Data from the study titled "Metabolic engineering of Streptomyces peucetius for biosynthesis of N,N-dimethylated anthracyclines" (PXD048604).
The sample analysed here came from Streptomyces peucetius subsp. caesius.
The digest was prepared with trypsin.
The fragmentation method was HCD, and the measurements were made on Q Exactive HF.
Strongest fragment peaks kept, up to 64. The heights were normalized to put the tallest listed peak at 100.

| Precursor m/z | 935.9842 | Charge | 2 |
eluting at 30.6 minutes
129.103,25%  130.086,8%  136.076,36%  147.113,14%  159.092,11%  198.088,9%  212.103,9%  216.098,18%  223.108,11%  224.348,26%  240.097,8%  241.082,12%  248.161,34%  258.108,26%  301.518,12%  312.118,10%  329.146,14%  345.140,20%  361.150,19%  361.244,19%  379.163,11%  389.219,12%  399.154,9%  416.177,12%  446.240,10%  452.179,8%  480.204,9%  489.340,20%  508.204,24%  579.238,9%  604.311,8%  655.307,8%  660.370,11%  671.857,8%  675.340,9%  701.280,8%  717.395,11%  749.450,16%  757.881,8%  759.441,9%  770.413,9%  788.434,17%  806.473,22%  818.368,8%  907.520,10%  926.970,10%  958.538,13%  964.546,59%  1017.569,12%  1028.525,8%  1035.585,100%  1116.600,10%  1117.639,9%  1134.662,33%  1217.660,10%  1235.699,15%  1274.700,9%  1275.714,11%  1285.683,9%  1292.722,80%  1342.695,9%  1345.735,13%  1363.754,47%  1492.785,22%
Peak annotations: y1 = 147.113; y2 = 248.161; y3 = 361.244; y4 = 489.340; y6 = 749.450; y7 = 806.473; y8 = 907.520; y9 = 964.546; y10 = 1035.585; y11 = 1134.662; y12 = 1235.699; y13 = 1292.722; y14 = 1363.754; y15 = 1492.785; b3 = 379.163; b4 = 508.204; b5 = 579.238; y1-18 = 129.103; y1-17 = 130.086; y10-18 = 1017.569; y11-17 = 1117.639; y13-18 = 1274.700; y14-18 = 1345.735; b3-18 = 361.150; b8-18 = 818.368; a2 = 223.108; precursor-18(2+) = 926.970; internal SQ-18 = 198.088; internal SQ = 216.098; internal QE-18 = 240.097; internal QE = 258.108; internal QEA = 329.146; internal SQE = 345.140; internal PYK = 389.219; internal SQEA = 416.177; internal GPYK = 446.240; immonium Y = 136.076; y13-18+i = 1275.714
Interpretation: YSQEAGTVAGTGPYKITK [99%]
Modifications: none
Molecular formula: C83H131N21O28
Theoretical neutral mass: 1869.9472 Da
Intensity explained: 76%
Cleavages seen: 14 of 17
Precursor neutral mass: 1869.954 Da
Residues the ladder does not order: Y1-Q3, P13-Y14